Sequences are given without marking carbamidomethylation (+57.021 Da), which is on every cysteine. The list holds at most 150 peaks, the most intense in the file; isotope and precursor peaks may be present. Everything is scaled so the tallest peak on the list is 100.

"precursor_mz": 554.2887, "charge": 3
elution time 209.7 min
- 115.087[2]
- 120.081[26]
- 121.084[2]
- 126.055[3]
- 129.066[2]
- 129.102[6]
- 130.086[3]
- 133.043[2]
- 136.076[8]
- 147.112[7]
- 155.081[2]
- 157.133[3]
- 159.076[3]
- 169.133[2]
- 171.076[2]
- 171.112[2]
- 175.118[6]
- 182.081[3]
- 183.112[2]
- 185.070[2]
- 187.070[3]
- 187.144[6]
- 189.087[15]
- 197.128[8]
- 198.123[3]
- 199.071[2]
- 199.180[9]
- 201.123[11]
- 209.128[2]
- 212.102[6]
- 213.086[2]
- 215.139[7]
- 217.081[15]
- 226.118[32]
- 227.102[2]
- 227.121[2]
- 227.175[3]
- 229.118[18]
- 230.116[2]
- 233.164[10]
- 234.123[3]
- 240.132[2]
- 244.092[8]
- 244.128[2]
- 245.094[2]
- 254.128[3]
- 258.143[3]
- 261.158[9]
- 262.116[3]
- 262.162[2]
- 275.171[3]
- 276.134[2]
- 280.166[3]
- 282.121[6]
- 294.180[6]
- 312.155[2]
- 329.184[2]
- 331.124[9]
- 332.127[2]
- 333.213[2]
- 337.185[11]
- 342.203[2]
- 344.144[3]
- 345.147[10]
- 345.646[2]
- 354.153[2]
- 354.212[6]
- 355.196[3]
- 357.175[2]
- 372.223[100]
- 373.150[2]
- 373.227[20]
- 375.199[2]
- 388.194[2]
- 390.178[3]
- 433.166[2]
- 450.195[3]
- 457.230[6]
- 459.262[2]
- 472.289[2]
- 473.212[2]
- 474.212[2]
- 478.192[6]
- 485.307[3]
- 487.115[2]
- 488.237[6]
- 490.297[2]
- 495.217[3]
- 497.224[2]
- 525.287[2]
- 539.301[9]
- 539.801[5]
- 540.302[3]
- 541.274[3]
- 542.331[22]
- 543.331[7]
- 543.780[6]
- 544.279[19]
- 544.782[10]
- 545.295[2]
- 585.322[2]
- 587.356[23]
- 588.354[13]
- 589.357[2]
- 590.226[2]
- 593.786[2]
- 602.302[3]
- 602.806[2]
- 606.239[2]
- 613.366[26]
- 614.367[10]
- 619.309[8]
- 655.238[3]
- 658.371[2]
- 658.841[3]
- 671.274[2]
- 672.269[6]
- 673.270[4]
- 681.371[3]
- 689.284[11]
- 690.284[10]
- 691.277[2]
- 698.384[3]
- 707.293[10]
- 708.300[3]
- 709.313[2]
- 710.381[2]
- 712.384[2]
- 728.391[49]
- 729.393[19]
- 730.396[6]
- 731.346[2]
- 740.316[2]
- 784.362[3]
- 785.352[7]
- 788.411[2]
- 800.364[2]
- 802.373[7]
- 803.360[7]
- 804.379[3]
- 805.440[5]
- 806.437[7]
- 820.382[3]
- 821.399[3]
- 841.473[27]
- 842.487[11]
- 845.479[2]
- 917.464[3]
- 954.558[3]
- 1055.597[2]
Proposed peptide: SENFQTLLDAGLPQK
Probability correct: 0.99
Close rivals: nothing close
Precursor error: -1.5 ppm
From protein: Heterogeneous nuclear ribonucleoprotein Q (SYNCRIP, O60506)
Protein positions: 24-38
Measured neutral mass: 1659.844 Da
Fragment annotation: 372.223 y3, 728.391 y7, 226.118 internal PQ, 841.473 y8, 120.081 imm. F, 613.366 y6, 542.331 y5, 373.227 y3 iso1, 729.393 y7 iso1, 229.118 internal LD, 217.081 b2, 189.087 a2, 689.284 b6-H2O, 201.123 internal LD-CO, 707.293 b6, 614.367 y6 iso1, 331.124 b3, 199.180 internal LL-CO, 197.128 internal TL-H2O, 244.092 internal EN, 543.331 y5 iso1, 215.139 internal TL, 803.360 b7-NH3, 147.112 y1, 802.373 b7-H2O, 730.396 y7 iso2, 354.212 y3-H2O, 129.102 y1-H2O, 478.192 b4, 187.144 internal TL-CO, 708.300 b6 iso1, 355.196 y3-NH3, 820.382 b7, 159.076 internal DA-CO, 234.123 internal NF-CO, 262.116 internal NF, 485.307 y4, 258.143 y2-NH3, 450.195 a4, 954.558 y9, 198.123 internal PQ-CO, 187.070 internal DA, 130.086 y1-NH3, 390.178 internal NFQ, 275.171 y2, 227.175 internal LL, 357.175 internal LDAG, 276.134 internal FQ, 245.094 internal EN iso1, 1055.597 y10, 342.203 internal LLD, 710.381 y7-H2O, 227.121 internal PQ iso1, 171.112 internal GL, 332.127 b3 iso1, 121.084 imm. F iso1, 199.071 b2-H2O, 129.066 internal AG

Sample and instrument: Sample: Homo sapiens. Conditions of this sample: strain: K562; treatment: none (nuclear proteome); extract: nuclear extract, FASP digest; method: label-free, SAX fractionation; fraction: SAX pH 8. Fragmentation was carried out by HCD.